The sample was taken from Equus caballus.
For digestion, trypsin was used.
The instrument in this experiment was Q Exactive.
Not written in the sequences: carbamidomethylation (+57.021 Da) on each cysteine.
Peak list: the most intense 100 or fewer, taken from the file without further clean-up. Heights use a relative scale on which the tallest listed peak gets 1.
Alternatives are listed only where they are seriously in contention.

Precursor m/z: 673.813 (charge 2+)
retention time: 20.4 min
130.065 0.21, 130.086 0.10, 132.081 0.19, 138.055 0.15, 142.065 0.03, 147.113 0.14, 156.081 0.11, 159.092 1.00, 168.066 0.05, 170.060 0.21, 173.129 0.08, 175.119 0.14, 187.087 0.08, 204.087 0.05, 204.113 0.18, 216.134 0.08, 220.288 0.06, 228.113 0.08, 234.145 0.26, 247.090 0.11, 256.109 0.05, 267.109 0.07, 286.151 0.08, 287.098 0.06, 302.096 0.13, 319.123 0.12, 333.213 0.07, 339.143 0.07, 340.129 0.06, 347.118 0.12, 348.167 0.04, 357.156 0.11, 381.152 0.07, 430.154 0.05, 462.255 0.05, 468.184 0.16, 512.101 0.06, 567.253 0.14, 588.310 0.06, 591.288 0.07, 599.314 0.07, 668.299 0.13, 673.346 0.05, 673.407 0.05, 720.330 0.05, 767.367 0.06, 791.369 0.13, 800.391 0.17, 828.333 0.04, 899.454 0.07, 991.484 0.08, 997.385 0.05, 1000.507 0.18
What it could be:
  WCTVSNHEVSK: confident, 99%
PTMs: only the fixed ones; Formula: C57H87N17O19S; Calculated monoisotopic mass: 1345.6085 Da; Share of listed intensity explained: 48%; Cleavages seen: 8 of 10; Neutral mass: 1345.611 Da; Stretches of unproven order: W1-C2, S5-N6
Ions assigned:
159.092 imm W
234.145 y2
1000.507 y9
800.391 y7
468.184 int. SNHE
147.113 y1
319.123 a2
347.118 b2
130.086 y1-NH3
216.134 y2-H2O
267.109 int. HE
599.314 y5
339.143 int. SNH
333.213 y3
381.152 int. NHE
899.454 y8
462.255 y4
997.385 b8-NH3
430.154 b3-H2O